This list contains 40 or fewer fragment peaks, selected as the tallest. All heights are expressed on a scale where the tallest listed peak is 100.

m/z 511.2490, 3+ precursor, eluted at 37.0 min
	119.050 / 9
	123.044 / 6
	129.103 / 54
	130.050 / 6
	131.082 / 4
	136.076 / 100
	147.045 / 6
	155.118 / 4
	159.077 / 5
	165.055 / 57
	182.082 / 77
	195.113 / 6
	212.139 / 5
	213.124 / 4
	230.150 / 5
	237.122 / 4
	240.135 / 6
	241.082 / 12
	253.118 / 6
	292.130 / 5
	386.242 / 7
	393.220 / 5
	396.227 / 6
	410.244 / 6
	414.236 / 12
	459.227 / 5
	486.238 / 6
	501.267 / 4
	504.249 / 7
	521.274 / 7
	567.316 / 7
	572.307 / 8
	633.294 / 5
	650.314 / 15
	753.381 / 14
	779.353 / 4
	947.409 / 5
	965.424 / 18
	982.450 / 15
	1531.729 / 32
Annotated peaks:
131.082,int SA-CO
136.076,Imm-Y
159.077,int SA
182.082,y1
212.139,b2-H2O
213.124,b2-NH3
230.150,b2
253.118,y2
292.130,int YQ
386.242,int KVSA
393.220,b3
414.236,int GEKV
504.249,b4-NH3
521.274,b4
567.316,y5
633.294,b5-NH3
650.314,b5
753.381,y7
779.353,b6
947.409,b8-H2O
965.424,b8
1531.729,precursor
Top hit: KTYQEEGEKVSAY
Confidence: 99%
Also possible: none found
Mods: none
Theoretical neutral mass: 1530.7202 Da
Error: +3.2 ppm
Intensity explained: 61%
Cleavages seen: 8 of 12
Taxon: Homo sapiens
Neutral mass: 1530.725 Da
Order not fixed by the main ion series: K1-T2, G7-E8, K9-S11

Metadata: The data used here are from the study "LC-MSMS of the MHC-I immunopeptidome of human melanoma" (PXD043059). Derived from Homo sapiens. Experimental condition: extract: MHC class I immunoprecipitated peptides. No digest: the peptides were measured without adding a protease. Spectra were acquired on orbitrap.